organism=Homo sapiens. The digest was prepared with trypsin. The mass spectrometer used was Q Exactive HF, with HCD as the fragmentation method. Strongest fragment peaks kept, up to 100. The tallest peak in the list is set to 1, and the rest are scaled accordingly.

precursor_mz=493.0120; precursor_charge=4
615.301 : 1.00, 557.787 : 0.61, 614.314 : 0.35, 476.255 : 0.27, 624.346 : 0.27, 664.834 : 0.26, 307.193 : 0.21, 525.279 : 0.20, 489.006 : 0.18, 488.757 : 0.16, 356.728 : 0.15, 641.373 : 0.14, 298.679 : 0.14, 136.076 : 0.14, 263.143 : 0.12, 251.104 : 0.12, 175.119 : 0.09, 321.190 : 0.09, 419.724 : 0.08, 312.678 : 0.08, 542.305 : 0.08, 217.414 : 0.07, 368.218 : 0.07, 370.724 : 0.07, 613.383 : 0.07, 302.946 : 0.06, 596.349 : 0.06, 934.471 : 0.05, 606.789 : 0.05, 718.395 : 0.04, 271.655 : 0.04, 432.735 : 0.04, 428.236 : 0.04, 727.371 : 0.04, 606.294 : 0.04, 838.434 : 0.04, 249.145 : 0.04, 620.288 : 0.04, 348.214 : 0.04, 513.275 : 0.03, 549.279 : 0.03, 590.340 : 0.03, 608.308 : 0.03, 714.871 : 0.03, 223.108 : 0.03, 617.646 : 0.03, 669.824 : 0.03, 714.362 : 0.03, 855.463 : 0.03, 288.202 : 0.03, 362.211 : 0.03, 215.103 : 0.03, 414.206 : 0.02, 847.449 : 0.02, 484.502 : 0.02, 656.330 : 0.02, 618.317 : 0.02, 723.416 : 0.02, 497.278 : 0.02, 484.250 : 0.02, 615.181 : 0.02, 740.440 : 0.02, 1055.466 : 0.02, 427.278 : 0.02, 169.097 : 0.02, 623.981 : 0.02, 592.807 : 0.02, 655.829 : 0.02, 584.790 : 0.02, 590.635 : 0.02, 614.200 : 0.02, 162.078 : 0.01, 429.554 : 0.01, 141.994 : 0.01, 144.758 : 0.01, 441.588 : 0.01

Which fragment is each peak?
175.119 y1, 288.202 y2, 368.218 y5++, 432.735 y6++, 476.255 y7++, 557.787 y8++, 615.301 y9++, 664.834 y10++, 714.362 y11++, 590.635 y14+++, 614.314 y15+++, 542.305 b5, 271.655 b5++, 641.373 b6, 321.190 b6++, 740.440 b7, 370.724 b7++, 855.463 b8, 428.236 b8++, 427.278 y3-NH3, 590.340 y4-NH3, 718.395 y5-NH3, 847.449 y6-NH3, 934.471 y7-NH3, 549.279 y8-NH3++, 606.294 y9-H2O++, 606.789 y9-NH3++, 655.829 y10-H2O++, 525.279 b5-NH3, 263.143 b5-NH3++, 624.346 b6-NH3, 312.678 b6-NH3++, 723.416 b7-NH3, 362.211 b7-NH3++, 838.434 b8-NH3, 419.724 b8-NH3++, 488.757 precursor-NH3++++, 215.103 int. VD, 223.108 int. YS-CO, 251.104 int. YS, 414.206 int. ARGE, 136.076 immonium Y, 489.006 precursor-NH3++++ 13C, 656.330 y10-H2O++ 13C

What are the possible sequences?
KARGEVVDYSEQYRIR
Reliability: near certain, 99%

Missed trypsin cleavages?
The enzyme failed to cut after K1, R3 and R14, giving a count of 3.

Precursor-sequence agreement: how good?
Calculated m/z 493.0117 implies an error of +0.6 ppm.

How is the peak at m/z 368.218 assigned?
At m/z 368.218 the ion is y5++, which denotes the last 5 residues (QYRIR), charge 2+.

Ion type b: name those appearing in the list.
b5, b6, b7 and b8.